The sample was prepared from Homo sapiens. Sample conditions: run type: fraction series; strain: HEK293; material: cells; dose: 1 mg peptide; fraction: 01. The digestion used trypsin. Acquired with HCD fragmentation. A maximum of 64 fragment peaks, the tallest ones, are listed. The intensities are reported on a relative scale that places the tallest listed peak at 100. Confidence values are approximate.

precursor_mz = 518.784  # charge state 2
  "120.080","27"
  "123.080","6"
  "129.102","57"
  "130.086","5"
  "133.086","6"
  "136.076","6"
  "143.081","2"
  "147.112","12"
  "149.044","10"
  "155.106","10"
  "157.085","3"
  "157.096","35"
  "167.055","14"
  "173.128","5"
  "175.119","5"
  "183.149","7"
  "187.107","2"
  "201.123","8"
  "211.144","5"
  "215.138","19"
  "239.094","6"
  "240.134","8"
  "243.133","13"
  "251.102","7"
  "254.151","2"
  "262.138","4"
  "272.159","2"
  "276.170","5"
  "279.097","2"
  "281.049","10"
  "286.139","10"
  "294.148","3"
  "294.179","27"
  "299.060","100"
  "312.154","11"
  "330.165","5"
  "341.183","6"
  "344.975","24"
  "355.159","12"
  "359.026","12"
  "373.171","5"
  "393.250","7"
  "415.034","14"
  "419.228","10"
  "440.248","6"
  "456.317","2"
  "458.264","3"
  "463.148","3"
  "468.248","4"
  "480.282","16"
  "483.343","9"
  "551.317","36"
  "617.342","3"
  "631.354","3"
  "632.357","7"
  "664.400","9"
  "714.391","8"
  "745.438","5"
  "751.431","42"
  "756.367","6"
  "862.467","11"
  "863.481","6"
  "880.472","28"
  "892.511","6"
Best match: (+43.01)-LESIASVFK
Estimated probability: 99%
Mods: carbamylation on the N-terminus; Elemental formula: C47H77N11O15; Monoisotopic mass: 1035.5601 Da; Protein match: G patch domain-containing protein 8 (GPATCH8, Q9UKJ3); Residues: 312-320; Organism: Homo sapiens; Stretches of unproven order: none
Ions assigned: y1 +K = 147.112, y2 +F = 294.179, y3 +V = 393.250, y4 +S = 480.282, y5 +A = 551.317, y6 +I = 664.400, y7 +S = 751.431, y8 +E = 880.472, b1 +(+43.01)-L = 157.096, b2 +E = 286.139, b3 +S = 373.171, y1-17 = 130.086, y2-18 = 276.170, y8-18 = 862.467, b3-18 = 355.159, b4-18 = 468.248, a1 = 129.102, int(SI-28) = 173.128, int(SV) = 187.107, int(SI) = 201.123, int(SIA-18) = 254.151, int(SIA) = 272.159, int(ESI-18) = 312.154, int(ESI) = 330.165, immonium F = 120.080